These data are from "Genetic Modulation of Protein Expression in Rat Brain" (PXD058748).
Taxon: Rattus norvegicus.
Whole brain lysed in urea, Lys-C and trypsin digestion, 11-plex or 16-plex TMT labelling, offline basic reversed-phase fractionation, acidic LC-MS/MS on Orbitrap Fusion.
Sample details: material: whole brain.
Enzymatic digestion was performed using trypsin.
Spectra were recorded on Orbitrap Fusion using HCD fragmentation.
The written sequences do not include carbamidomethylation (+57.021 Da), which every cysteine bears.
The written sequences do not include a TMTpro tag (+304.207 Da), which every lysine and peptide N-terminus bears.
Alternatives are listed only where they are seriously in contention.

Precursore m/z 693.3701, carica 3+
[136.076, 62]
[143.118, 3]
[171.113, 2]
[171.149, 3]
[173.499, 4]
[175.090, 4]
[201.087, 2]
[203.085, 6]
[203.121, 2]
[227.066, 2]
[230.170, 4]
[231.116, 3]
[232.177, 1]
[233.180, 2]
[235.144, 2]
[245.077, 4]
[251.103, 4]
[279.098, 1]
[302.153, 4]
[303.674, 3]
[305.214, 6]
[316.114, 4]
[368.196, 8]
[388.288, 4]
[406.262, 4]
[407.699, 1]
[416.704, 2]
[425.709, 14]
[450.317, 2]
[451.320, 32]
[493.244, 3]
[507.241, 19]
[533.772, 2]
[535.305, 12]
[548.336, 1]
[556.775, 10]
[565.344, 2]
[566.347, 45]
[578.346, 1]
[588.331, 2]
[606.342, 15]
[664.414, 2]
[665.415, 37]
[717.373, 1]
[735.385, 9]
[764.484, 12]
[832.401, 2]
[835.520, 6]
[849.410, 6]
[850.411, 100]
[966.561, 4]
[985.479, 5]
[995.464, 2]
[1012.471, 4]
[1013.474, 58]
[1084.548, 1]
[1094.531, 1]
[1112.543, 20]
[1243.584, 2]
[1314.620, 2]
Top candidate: TEAEDYVMAVVDK (0.99)
Modified residues: only the fixed ones
Molecular formula: C79[13C]14H150N16[15N]4O30S
Explained intensity: 83%
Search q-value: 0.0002
Protein: Microtubule-associated protein 1B (Map1b, P15205)
Residues: 1033-1045
Organism: Rattus norvegicus
Matched peaks: y_1 451.320 | y_2 566.347 | y_3 665.415 | y_4 764.484 | y_5 835.520 | y_6 966.561 | b_1 406.262 | b_2 535.305 | b_3 606.342 | b_4 735.385 | b_5 850.411 | b_6 1013.474 | b_7 1112.543 | b_8 1243.584 | b_9 1314.620 | y_2-H2O 548.336 | b_3-H2O 588.331 | b_4-H2O 717.373 | b_5-H2O 832.401 | b_6-H2O 995.464 | b_7-H2O 1094.531 | a_3 578.346 | a_6 985.479 | a_7 1084.548 | int AV-CO 143.118 | int AV 171.113 | int MA-CO 175.090 | int EA 201.087 | int MA 203.085 | int VM-CO 203.121 | int ED-H2O 227.066 | int VM 231.116 | int ED 245.077 | int DY-CO 251.103 | int DY 279.098 | int VMA 302.153 | int AED 316.114 | imm(Y) 136.076 | whole tag 305.214